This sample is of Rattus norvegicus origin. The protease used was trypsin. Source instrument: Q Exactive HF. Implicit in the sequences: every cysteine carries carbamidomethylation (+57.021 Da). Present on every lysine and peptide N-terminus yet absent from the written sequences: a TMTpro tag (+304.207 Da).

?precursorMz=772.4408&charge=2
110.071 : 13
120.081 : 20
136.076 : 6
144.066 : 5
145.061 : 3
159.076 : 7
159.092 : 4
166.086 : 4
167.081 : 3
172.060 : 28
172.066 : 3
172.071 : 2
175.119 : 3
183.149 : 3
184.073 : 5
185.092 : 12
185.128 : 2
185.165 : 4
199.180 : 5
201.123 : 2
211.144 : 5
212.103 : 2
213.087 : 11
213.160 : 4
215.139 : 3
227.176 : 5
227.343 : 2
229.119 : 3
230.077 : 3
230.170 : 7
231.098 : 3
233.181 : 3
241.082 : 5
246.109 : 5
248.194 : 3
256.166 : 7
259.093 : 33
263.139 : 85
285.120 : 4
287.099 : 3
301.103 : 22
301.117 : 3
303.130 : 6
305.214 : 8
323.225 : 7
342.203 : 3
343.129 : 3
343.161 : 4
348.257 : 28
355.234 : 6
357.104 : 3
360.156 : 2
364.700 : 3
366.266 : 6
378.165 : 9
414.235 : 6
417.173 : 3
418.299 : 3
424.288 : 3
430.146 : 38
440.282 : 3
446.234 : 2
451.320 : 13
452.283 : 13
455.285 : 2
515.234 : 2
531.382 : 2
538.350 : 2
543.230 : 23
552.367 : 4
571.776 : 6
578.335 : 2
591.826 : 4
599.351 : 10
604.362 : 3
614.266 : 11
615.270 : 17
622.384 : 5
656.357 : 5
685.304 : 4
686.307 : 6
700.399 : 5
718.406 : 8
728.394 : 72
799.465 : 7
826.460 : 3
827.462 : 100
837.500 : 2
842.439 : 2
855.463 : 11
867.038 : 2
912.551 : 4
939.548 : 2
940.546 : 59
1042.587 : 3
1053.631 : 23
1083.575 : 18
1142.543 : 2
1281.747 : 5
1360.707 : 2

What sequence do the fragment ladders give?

The neutral mass is 1542.867 Da for the 2+ precursor at m/z 772.4408.

y series from the C-terminal end, starting value H2O + H+ (19.018):
y1 166.086: +147.068 = F
y2 263.139: +97.053 = P
y3 378.165: +115.026 = D
MH+ minus the last y ion: 1165.71 = a gap of unknown composition

b series | from N-terminus | start H+ (1.007):
b1 452.283: +451.276 = F with the terminal +304.21
b2 599.351: +147.068 = F
b3 728.394: +129.043 = E
b4 827.462: +99.068 = V
b5 940.546: +113.084 = L/I
b6 1053.631: +113.085 = L/I
b8 1281.747: +228.116 = a mass that would fit D + L/I, or E + V
Whole peptide (MH+, less water) minus the last b ion: 244.12 = a mass that would fit F + P, or L/I + M

The complement of y 378.165 lies 113.09 from b 1053.631: L/I

Sequence matched: FFEVILIDPF (theoretical mass 1542.866 Da). The ladders do not distinguish L from I.

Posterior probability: 0.99
Fragment matches:
827.462 b4
263.139 y2
728.394 b3
940.546 b5
1053.631 b6
120.081 imm F
452.283 b1
185.092 int. DP-CO
213.087 int. DP
599.351 b2
378.165 y3
305.214 cleaved tag
799.465 a4
700.399 a3
1281.747 b8
227.176 int. IL
199.180 int. IL-CO
166.086 y1
185.165 int. VI-CO
912.551 a5
213.160 int. VI
342.203 int. EVI
229.119 int. EV
424.288 a1
360.156 y3-H2O
201.123 int. EV-CO
455.285 int. EVIL